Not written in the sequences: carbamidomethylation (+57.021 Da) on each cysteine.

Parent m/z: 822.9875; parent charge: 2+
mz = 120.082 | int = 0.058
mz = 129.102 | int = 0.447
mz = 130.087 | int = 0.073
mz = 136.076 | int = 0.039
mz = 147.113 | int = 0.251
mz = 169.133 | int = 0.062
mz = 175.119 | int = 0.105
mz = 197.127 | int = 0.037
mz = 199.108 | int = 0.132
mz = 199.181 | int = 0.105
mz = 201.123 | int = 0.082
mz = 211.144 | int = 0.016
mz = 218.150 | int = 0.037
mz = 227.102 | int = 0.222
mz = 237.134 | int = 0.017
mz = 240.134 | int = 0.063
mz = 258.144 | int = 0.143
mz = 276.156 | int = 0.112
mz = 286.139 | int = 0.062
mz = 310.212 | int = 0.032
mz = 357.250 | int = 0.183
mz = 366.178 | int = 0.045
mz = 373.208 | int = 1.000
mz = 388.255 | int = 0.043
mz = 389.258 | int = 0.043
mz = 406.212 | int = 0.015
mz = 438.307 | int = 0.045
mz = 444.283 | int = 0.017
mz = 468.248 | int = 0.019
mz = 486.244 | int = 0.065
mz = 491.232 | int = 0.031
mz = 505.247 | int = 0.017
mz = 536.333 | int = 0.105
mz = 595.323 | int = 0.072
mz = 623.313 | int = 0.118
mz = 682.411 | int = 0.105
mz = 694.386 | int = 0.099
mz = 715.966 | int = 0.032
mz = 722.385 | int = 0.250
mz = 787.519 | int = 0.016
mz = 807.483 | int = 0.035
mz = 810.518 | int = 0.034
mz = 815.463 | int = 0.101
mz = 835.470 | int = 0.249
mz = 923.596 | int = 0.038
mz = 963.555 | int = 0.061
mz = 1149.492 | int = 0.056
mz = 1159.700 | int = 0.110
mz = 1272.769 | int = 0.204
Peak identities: 147.11 [y1]; 276.16 [y2]; 373.21 [y3]; 682.41 [y6]; 810.52 [y7]; 923.60 [y8]; 623.31 [b5]; 722.39 [b6]; 835.47 [b7]; 963.56 [b8]; 1159.70 [b10]; 1272.77 [b11]; 129.10 [y1-H2O]; 130.09 [y1-NH3]; 258.14 [y2-H2O]; 468.25 [b4-H2O]; 201.12 [a2]; 595.32 [a5]; 694.39 [a6]; 169.13 [internal PV-CO]; 197.13 [internal PV]; 199.11 [internal PE-CO]; 211.14 [internal IP]; 227.10 [internal PE]; 237.13 [internal HV]; 310.21 [internal PVI]; 366.18 [internal EHV]; 438.31 [internal VIKP]
What it could be:
#1 DLKEHVIKPVIPEK (0.99)
PTMs: none | Formula: C76H129N19O21 | Precursor mass error: -0.4 ppm | Explained intensity: 77% | Precursor neutral mass: 1643.960 Da | Stretches of unproven order: D1-H5, P9-V10

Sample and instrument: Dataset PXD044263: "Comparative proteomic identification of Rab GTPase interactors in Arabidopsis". The sample analysed here came from Arabidopsis thaliana. Experimental condition: strain: Col-0; material: roots; treatment: naphthyl acetic acid; dose: 5 µM; time: 3 days after treatment (17 days growth); medium: 0.3x Murashige and Skoog, 1% sucrose, liquid; extract: anti-GFP co-immunoprecipitation of crosslinked microsomes. Cleavage enzyme: trypsin. Spectra from Q Exactive.